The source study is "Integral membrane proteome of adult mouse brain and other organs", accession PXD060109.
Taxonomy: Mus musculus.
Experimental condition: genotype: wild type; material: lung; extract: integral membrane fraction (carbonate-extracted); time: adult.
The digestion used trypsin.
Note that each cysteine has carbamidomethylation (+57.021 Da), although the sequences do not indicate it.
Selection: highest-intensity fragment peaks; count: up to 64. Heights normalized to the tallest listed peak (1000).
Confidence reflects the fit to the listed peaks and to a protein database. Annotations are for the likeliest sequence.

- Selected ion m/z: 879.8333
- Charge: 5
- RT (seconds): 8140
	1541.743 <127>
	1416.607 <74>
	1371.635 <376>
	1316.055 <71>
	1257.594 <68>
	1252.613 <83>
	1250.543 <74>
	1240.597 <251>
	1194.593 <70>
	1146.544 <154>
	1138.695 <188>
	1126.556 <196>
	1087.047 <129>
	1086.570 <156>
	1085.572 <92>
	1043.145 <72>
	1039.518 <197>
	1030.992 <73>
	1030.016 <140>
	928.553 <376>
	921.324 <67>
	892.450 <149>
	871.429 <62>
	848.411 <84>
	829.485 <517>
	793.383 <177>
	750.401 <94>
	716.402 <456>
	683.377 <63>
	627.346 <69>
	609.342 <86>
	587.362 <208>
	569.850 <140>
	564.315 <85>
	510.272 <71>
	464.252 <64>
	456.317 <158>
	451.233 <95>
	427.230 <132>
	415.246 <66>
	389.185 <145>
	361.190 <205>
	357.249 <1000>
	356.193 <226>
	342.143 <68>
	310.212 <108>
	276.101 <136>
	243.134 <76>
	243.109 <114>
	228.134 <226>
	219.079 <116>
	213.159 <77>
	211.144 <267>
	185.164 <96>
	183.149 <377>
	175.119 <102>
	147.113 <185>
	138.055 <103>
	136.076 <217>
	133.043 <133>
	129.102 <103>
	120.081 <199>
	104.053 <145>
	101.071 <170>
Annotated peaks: {"imm Q": 101.071, "imm M": 104.053, "imm F": 120.081, "y1-H2O+": 129.102, "imm C(cam)": 133.043, "imm Y": 136.076, "y1+": 147.113, "PI-CO internal": 183.149, "IV-CO internal": 185.164, "PI internal": 211.144, "IV internal": 213.159, "b2+": 228.134, "NQ internal": 243.109, "EI internal": 243.134, "PIV internal": 310.212, "b3+": 356.193, "y3+": 357.249, "y7++": 415.246, "b4+": 427.230, "y4+": 456.317, "b5-H2O+": 510.272, "y10++": 569.850, "y5+": 587.362, "b6-H2O+": 609.342, "b6+": 627.346, "PIVLEM internal": 683.377, "y6+": 716.402, "b14++": 750.401, "y7+": 829.485, "y8+": 928.553, "y18++": 1030.016, "b10+": 1085.572, "y10+": 1138.695, "y21++": 1194.593}
Peptide call: LNQATVTSNRPGLFYGQCSEICGSNHSFMPIVLEMVPLK [90%]
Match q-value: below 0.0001
Neutral mass: 4394.130 Da
Order not fixed by the main ion series: L1-N2, T5-V6, T7-R10, P11-F14, Y15-C18, S19-I21, C22-M29, P30-I31, P37-L38